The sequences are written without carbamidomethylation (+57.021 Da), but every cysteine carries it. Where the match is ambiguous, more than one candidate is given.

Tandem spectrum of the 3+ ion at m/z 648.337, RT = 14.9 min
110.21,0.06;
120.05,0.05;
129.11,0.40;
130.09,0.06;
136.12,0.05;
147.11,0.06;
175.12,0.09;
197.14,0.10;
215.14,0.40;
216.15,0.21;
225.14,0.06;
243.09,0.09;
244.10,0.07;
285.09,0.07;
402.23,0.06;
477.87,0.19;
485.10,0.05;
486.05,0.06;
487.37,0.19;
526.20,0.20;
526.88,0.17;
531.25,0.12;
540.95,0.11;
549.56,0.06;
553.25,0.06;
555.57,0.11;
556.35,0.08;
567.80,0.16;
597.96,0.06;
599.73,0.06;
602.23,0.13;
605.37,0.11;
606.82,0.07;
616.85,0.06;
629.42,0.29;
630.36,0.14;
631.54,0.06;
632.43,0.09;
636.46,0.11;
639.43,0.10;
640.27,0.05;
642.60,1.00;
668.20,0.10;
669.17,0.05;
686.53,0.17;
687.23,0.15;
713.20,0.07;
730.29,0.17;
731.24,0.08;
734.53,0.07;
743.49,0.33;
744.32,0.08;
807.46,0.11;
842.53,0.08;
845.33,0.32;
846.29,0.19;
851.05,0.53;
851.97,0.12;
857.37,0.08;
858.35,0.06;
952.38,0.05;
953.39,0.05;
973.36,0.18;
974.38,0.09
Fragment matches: 642.60 = parent-H2O^3; 851.05 = y14^2; 215.14 = a2; 743.49 = y12^2; 845.33 = y7; 629.42 = y10^2; 487.37 = y8^2; 846.29 = y7 isotope; 973.36 = y8; 730.29 = y6; 567.80 = y14^3; 687.23 = y11^2; 602.23 = y5; 531.25 = y4; 605.37 = y15^3; 555.57 = y9^2; 540.95 = b9-H2O^2; 807.46 = y13^2; 668.20 = b6-H2O; 974.38 = y8 isotope; 243.09 = b2; 175.12 = y1; 731.24 = y6 isotope; 713.20 = y6-NH3; 225.14 = b2-H2O; 402.23 = y3; 553.25 = b5-H2O; 952.38 = b8-H2O; 120.05 = F immonium; 669.17 = b6-H2O isotope
Proposed peptides:
#1 ELSKLDFHKDQAENLR	99%
Modified residues: none; Monoisotopic mass: 1941.9908 Da; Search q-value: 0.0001; Species: Drosophila melanogaster; Neutral mass: 1941.989 Da; Stretches of unproven order: N14-L15

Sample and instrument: Organisms in this study: Drosophila melanogaster and Homo sapiens. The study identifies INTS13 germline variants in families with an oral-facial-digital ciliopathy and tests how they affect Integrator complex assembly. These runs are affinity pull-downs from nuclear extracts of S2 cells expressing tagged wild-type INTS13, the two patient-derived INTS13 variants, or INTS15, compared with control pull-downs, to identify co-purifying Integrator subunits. Sample details: strain: S2. Protein digestion was performed with trypsin. MS/MS acquired on Orbitrap Fusion. Expect fragment mass errors of up to 0.5 m/z.